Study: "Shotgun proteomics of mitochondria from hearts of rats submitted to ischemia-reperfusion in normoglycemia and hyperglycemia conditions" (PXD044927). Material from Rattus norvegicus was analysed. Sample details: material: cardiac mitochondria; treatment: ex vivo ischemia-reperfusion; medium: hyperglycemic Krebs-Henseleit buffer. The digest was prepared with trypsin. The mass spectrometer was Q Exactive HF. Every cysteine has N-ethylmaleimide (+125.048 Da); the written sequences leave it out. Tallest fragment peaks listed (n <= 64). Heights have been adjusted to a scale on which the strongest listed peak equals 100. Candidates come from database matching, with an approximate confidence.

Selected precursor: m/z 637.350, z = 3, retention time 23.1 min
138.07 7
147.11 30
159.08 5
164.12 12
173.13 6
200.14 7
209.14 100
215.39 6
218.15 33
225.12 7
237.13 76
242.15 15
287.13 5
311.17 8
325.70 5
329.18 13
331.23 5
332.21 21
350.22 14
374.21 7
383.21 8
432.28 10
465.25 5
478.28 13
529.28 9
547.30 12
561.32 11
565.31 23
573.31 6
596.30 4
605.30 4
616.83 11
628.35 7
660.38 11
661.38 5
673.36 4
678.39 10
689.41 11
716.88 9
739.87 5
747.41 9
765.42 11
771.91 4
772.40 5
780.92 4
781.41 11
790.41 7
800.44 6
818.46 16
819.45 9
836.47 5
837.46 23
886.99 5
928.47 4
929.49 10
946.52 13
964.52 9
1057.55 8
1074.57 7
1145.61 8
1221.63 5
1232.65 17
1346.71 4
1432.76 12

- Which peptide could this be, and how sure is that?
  {"HVIQSISAQQEKETIAK": "high"}

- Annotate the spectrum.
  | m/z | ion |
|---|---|
| 147.11 | y1 |
| 218.15 | y2 |
| 331.23 | y3 |
| 432.28 | y4 |
| 561.32 | y5 |
| 689.41 | y6 |
| 818.46 | y7 |
| 946.52 | y8 |
| 1074.57 | y9 |
| 1145.61 | y10 |
| 573.31 | y10^2 |
| 1232.65 | y11 |
| 616.83 | y11^2 |
| 673.36 | y12^2 |
| 1432.76 | y13 |
| 716.88 | y13^2 |
| 780.92 | y14^2 |
| 837.46 | y15^2 |
| 886.99 | y16^2 |
| 237.13 | b2 |
| 350.22 | b3 |
| 478.28 | b4 |
| 565.31 | b5 |
| 678.39 | b6 |
| 765.42 | b7 |
| 383.21 | b7^2 |
| 836.47 | b8 |
| 964.52 | b9 |
| 1221.63 | b11 |
| 739.87 | b13^2 |
| 790.41 | b14^2 |
| 200.14 | y2-H2O |
| 800.44 | y7-H2O |
| 929.49 | y8-NH3 |
| 465.25 | y8-NH3^2 |
| 1057.55 | y9-NH3 |
| 529.28 | y9-NH3^2 |
| 771.91 | y14-H2O^2 |
| 772.40 | y14-NH3^2 |
| 332.21 | b3-H2O |
| 547.30 | b5-H2O |
| 660.38 | b6-H2O |
| 661.38 | b6-NH3 |
| 747.41 | b7-H2O |
| 374.21 | b7-H2O^2 |
| 781.41 | b14-H2O^2 |
| 209.14 | a2 |
| 159.08 | int. SA |
| 242.15 | int. IQ |
| 287.13 | int. SAQ |
| 311.17 | int. IQS-H2O |
| 329.18 | int. IQS |